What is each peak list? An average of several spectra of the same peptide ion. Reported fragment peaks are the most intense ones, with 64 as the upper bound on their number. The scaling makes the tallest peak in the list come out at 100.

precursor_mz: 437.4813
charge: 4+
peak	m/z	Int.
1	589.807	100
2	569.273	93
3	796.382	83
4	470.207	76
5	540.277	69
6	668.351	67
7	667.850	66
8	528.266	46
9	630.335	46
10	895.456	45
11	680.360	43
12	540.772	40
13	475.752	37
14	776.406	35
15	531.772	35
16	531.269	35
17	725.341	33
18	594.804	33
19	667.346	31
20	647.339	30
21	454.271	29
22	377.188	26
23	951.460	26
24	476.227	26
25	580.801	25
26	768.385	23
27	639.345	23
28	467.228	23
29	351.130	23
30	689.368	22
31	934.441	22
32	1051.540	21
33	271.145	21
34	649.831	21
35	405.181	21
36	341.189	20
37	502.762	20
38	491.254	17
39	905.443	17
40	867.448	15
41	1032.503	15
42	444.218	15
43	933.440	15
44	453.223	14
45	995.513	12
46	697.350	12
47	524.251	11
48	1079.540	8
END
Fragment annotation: {"341.189": "y_3 +GHK", "454.271": "y_4 +L", "680.360": "y_6 +PE", "475.752": "y_8++ +NR", "1079.540": "y_9 +E", "540.277": "y_9++", "589.807": "y_10++ +V", "639.345": "y_11++ +V", "667.850": "y_12++ +G", "491.254": "y_13+++ +H", "470.207": "b_4", "569.273": "b_5 +V", "531.269": "y_9-H2O++", "580.801": "y_10-H2O++", "630.335": "y_11-H2O++", "271.145": "int. NR", "531.772": "y_9-H2O++ M+1", "540.772": "y_9++ M+1", "668.351": "y_12++ M+1"}
Likeliest peptide: FQHGVVENRPELGHK, almost certain, 99%
Mods: none
Molecular formula: C77H119N25O22
Monoisotopic mass: 1745.8962 Da
Bonds covered: 9 of 14

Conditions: Source species: Zea mays. Fragmentation was carried out by CID.